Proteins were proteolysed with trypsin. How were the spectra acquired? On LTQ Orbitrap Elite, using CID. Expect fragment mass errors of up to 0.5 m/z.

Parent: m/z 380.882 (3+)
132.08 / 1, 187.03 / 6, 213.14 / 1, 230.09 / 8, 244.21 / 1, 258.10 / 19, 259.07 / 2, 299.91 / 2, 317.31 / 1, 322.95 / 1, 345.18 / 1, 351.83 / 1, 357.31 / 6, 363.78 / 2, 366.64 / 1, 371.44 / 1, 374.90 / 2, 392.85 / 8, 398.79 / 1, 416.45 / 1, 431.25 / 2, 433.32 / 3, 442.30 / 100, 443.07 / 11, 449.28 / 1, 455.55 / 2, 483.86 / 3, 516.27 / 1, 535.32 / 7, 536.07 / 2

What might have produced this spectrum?
AWVRGPELGR [firm]

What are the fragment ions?
ion	m/z
a2	230.09
b2	258.10
y7²⁺	392.85
y8-H2O²⁺	433.32
y8²⁺	442.30
b9²⁺	483.86
y9²⁺	535.32